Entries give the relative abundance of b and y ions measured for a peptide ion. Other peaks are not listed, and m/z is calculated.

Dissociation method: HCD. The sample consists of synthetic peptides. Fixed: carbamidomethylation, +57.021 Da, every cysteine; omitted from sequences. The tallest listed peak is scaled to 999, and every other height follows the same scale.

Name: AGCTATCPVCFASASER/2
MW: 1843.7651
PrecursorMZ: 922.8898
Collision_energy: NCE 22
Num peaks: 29
175.119 50 y1
289.096 70 b3
304.162 20 y2
390.144 50 b4
391.194 130 y3
461.181 180 b5
462.231 70 y4
549.263 170 y5
562.229 180 b6
620.300 90 y6
692.803 20 y12(2+)
722.260 330 b7
728.321 20 y13(2+)
767.368 80 y7
778.845 80 y14(2+)
858.861 100 y15(2+)
918.381 120 b9
927.399 240 y8
1026.467 20 y9
1078.411 70 b10
1123.520 999 y10
1225.480 60 b11
1283.551 450 y11
1296.517 70 b12
1383.549 30 b13
1384.598 430 y12
1454.586 70 b14
1455.635 140 y13
1556.683 20 y14

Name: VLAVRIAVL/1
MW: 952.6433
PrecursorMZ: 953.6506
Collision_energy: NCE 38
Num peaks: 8
213.160 729 b2
284.197 999 b3
383.265 170 b4
539.366 709 b5
652.450 80 b6
723.488 100 b7
741.498 130 y7
822.556 170 b8

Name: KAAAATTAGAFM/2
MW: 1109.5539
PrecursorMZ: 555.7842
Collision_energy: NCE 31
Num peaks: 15
150.058 559 y1
271.176 50 b3
297.127 689 y2
342.214 60 b4
343.695 50 b8(2+)
372.206 140 b9(2+)
407.725 50 b10(2+)
413.251 80 b5
496.222 40 y5
615.346 70 b7
686.383 90 b8
743.405 410 b9
814.442 999 b10
840.392 30 y9
961.510 240 b11